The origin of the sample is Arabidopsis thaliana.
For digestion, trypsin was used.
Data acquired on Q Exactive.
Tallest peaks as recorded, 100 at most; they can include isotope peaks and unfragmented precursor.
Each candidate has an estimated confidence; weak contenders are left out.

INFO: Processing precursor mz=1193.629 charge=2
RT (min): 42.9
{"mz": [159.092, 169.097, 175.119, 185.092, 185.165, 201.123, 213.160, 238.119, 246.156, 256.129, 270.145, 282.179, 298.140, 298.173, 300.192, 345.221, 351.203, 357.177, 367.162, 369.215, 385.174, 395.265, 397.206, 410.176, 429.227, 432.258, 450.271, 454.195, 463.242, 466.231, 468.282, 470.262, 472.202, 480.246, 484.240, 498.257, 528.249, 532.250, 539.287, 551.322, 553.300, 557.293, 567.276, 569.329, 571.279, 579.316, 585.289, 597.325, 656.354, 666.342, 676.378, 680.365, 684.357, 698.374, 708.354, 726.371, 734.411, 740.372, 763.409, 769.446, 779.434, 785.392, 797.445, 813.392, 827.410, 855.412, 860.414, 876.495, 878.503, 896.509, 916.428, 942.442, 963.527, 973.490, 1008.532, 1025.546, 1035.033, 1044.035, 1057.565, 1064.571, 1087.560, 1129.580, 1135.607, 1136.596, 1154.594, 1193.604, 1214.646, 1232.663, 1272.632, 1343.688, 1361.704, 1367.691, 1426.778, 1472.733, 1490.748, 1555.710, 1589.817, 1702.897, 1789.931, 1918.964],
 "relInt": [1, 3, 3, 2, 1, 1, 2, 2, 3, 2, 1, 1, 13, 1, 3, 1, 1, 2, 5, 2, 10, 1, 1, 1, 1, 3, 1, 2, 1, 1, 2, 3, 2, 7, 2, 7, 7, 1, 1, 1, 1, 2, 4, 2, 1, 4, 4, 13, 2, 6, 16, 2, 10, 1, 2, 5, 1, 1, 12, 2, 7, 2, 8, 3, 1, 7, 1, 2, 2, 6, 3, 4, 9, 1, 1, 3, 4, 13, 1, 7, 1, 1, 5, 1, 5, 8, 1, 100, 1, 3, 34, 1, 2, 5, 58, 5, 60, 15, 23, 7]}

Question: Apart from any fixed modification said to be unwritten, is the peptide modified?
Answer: No, there is none to report.

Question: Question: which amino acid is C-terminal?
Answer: R = arginine.

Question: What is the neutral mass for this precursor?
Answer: First m/z − 1.00728, then × 2: 2385.243 Da.

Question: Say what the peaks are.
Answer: y12 at 1232.663 | y15 at 1589.817 | y14 at 1490.748 | y13 at 1361.704 | y17 at 1789.931 | y6 at 676.378 | y16 at 1702.897 | int(PAE) at 298.140 | y20++ at 1044.035 | b6 at 597.325 | y7 at 763.409 | b7 at 684.357 | int(SPAE) at 385.174 | y9 at 963.527 | b8 at 797.445 | y10 at 1064.571 | y18 at 1918.964 | b8-H2O at 779.434 | int(PAESI) at 498.257 | b7-H2O at 666.342 | b9 at 896.509 | b11 at 1154.594 | y11 at 1135.607 | y14-H2O at 1472.733 | y20-H2O++ at 1035.033 | int(PA) at 169.097 | b10 at 1025.546 | y13-H2O at 1343.688 | y1 at 175.119 | y2 at 246.156 | int(PATSL) at 470.262 | b3 at 300.192 | y4 at 432.258 | b9-H2O at 878.503 | a6 at 569.329 | int(SPA) at 256.129 | a8 at 769.446 | int(SP) at 185.092 | b2 at 213.160 | y8 at 876.495 | int(PATSLS) at 557.293 | int(PATS) at 357.177 | b5 at 468.282 | int(SPA-H2O) at 238.119 | int(LSPA) at 369.215 | int(PAT) at 270.145 | a2 at 185.165 | y12-H2O at 1214.646 | int(LS) at 201.123 | b3-H2O at 282.179 | y3 at 345.221 | y21++ at 1087.560 | b5-H2O at 450.271

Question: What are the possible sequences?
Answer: VLSPAESIVEEPATSLSPFSVAR
How sure: 0.99
Also possible: -

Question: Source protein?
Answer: non-specific serine/threonine protein kinase (Q8RY37), residues 200 to 222 (not unique: other genes encoding it, 3).